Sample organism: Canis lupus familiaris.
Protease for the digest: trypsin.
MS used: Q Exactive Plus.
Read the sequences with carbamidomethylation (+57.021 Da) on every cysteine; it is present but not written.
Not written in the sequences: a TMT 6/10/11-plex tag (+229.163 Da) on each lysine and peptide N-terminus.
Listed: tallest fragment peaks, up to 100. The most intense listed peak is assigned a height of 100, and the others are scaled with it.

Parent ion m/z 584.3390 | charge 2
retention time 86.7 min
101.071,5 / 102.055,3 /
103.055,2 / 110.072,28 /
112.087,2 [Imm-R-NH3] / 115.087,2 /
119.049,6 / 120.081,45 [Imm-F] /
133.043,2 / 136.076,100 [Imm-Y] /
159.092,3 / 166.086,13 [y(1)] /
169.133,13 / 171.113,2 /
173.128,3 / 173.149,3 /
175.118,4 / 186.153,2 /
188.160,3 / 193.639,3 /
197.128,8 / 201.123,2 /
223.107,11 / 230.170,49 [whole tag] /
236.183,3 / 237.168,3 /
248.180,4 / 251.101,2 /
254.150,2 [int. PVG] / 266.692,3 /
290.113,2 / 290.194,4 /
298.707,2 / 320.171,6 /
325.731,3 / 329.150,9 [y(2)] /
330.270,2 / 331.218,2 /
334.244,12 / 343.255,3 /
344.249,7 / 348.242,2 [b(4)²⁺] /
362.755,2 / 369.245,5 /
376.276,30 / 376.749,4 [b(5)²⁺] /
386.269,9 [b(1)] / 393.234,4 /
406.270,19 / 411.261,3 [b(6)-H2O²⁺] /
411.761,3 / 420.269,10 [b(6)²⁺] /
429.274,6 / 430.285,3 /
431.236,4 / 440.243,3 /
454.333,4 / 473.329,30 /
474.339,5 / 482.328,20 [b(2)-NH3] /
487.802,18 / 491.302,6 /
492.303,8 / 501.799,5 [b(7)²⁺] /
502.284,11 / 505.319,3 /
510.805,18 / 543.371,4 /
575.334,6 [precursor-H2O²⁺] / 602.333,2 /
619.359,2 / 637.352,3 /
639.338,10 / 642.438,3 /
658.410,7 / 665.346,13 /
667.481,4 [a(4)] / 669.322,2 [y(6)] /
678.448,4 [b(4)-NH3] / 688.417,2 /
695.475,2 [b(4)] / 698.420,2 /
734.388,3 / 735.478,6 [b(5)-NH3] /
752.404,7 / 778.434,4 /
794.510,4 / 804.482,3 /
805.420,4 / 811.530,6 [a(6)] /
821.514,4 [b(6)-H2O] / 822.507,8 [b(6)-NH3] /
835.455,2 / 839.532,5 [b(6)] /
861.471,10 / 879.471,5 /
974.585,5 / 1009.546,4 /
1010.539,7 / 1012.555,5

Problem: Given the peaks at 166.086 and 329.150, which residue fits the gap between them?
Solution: Measured gap 163.064 versus residue mass 163.063: a match to tyrosine (Y).

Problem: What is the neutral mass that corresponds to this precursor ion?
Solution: M = (m/z − 1.00728) × 2 = 1166.663 Da.

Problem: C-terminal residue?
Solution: Phenylalanine [F].

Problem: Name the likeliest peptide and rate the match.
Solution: RLPVGSYF, secure

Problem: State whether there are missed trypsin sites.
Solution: 1, namely after R1.

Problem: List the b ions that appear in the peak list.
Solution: b1, b4, b5, b6 and b7.